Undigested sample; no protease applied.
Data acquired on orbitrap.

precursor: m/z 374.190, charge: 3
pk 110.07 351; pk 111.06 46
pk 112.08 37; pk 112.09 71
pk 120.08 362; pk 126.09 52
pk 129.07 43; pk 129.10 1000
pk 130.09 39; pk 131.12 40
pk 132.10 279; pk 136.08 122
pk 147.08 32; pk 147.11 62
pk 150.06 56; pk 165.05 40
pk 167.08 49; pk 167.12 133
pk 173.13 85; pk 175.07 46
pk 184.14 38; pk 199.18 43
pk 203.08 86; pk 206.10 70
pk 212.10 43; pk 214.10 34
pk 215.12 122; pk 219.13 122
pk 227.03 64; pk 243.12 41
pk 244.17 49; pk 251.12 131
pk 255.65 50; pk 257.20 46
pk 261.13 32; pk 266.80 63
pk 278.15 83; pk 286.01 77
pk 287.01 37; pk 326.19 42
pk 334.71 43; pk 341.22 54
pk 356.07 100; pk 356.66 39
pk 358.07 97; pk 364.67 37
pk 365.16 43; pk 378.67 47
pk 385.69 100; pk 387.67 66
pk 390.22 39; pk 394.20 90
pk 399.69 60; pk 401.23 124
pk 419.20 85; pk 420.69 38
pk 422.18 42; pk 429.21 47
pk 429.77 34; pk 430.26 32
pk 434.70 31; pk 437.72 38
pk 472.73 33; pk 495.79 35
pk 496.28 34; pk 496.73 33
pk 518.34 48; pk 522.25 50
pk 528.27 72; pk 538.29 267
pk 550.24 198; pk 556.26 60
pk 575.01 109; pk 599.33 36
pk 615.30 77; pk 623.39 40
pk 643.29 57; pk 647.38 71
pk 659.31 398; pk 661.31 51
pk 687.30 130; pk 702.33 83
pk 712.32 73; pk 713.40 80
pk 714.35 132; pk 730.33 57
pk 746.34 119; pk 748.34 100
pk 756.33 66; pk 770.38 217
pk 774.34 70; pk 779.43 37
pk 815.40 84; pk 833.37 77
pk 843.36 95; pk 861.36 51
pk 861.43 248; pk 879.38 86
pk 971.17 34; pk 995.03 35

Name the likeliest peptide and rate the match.
KMFDRHSSL
Confidence in the match: secure
Alternatives: none in contention

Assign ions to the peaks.
132.10: y1
219.13: y2
599.33: y5
714.35: y6
861.43: y7
496.73: y8^2
815.40: b6
243.12: b2-NH3
661.31: b5-NH3
399.69: b6-NH3^2
419.20: internal FDR
550.24: internal MFDR
556.26: internal FDRH
110.07: immonium H
112.09: immonium R-NH3
120.08: immonium F

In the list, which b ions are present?
b6.

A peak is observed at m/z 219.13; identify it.
m/z 219.13 is assigned as y2, that is, the last 2 residues (SL), charge 1+.

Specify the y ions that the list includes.
y1, y2, y5, y6, y7 and y8.

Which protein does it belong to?
Clathrin heavy chain 1 (CLTC, Q00610), residues 140 to 148.